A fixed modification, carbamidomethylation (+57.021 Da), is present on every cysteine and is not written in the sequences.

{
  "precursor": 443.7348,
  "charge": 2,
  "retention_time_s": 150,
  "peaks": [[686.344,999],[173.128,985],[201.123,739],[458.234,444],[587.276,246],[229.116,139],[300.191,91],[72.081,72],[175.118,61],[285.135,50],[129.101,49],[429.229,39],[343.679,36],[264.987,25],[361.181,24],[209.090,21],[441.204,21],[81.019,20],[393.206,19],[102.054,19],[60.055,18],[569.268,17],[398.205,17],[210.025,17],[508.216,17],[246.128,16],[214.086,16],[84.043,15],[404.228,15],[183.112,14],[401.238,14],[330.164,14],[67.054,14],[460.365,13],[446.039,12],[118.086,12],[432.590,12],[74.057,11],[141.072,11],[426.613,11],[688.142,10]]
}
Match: TVVEPADR
Estimated probability: 0.99
Modified residues: none
Theoretical neutral mass: 885.4556 Da
Mass error: -0.6 ppm
Bonds covered: 6 of 7
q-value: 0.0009
Order taken from the database: A6-D7
Fragment matches:
72.081,imm V
84.043,imm E-H2O
102.054,imm E
173.128,a(2)+
175.118,y(1)+
183.112,b(2)-H2O+
201.123,b(2)+
229.116,int(VE)
285.135,y(5)-H2O++
300.191,b(3)+
343.679,y(6)++
361.181,y(3)+
393.206,y(7)++
401.238,a(4)+
429.229,b(4)+
441.204,y(4)-NH3+
458.234,y(4)+
569.268,y(5)-H2O+
587.276,y(5)+
686.344,y(6)+

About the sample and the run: enzyme=trypsin. Fragmentation = CID.